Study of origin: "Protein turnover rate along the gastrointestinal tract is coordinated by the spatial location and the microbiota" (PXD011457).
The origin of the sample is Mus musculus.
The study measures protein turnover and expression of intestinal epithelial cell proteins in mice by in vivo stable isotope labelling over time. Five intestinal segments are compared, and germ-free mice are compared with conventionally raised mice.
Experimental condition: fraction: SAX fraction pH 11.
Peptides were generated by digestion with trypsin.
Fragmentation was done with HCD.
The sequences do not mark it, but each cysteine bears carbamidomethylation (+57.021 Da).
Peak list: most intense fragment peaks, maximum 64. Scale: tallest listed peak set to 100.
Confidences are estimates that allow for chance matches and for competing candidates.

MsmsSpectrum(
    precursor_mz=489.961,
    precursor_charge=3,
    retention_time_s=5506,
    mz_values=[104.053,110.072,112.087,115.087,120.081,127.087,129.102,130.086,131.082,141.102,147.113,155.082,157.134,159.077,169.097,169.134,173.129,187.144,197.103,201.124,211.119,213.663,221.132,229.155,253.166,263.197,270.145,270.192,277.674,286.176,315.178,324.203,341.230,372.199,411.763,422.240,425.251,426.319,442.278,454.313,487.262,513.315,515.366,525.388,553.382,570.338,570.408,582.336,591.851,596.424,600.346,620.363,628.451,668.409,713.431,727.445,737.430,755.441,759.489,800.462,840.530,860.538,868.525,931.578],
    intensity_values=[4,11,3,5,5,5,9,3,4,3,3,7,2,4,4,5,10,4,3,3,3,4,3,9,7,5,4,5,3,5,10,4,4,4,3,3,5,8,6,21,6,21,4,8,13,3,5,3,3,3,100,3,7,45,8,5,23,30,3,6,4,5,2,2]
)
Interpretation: LRALVDSLSARGPL
ID confidence: confident, 99%
Mods: none; Calculated mass: 1466.8569 Da; Matched intensity: 76%; Cleavages seen: 11 of 13; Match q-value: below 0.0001; Species: Mus musculus; Stretches of unproven order: L1-R2, P13-L14
What each peak is: 600.346 is y6; 668.409 is b6; 755.441 is b7; 737.430 is b7-H2O; 513.315 is y5; 454.313 is b4; 553.382 is b5; 173.129 is int(SL-CO); 315.178 is int(SAR); 229.155 is y2; 426.319 is a4; 525.388 is a5; 713.431 is y7; 253.166 is b2-NH3; 155.082 is int(GP); 442.278 is y4; 800.462 is y8; 286.176 is y3; 727.445 is a7; 127.087 is b2-NH3²⁺; 270.192 is b2; 425.251 is y4-NH3; 324.203 is b3-NH3; 131.082 is int(SA-CO); 159.077 is int(SA); 840.530 is a8; 341.230 is b3; 372.199 is int(SARG); 582.336 is y6-H2O; 201.124 is int(SL); 620.363 is b12²⁺; 591.851 is b11²⁺; 112.087 is imm(R-NH3); 868.525 is b8